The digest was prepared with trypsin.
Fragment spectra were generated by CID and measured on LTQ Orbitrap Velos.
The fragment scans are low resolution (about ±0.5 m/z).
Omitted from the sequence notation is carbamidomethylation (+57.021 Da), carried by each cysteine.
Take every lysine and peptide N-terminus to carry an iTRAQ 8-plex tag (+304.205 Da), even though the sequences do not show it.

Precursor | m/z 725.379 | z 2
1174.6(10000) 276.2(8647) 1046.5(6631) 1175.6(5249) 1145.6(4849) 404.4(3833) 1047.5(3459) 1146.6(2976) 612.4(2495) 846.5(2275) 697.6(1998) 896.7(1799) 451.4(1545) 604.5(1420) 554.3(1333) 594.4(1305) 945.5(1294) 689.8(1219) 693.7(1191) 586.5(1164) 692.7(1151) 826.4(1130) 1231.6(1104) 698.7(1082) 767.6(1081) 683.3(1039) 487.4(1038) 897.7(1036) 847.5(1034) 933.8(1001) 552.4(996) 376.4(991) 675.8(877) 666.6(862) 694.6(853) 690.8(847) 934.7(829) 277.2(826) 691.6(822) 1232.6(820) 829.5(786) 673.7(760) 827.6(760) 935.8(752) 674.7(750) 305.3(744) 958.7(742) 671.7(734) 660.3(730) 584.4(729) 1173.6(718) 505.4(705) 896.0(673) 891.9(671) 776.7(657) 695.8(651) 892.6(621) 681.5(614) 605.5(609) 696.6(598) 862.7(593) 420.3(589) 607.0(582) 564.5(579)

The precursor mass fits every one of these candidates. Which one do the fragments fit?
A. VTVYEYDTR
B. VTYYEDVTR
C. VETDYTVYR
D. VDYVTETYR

Pick A, VTVYEYDTR.

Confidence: 0.99
Identified fragments: 276.2 (y2), 376.4 (a1), 404.4 (b1), 487.4 (b2-H2O), 505.4 (b2), 554.3 (y4), 586.5 (b3-H2O), 604.5 (b3), 605.5 (b3 iso1), 683.3 (y5), 767.6 (b4), 829.5 (y6-NH3), 846.5 (y6), 847.5 (y6 iso1), 896.7 (b5), 897.7 (b5 iso1), 945.5 (y7), 1046.5 (y8), 1047.5 (y8 iso1), 1174.6 (b7), 1175.6 (b7 iso1)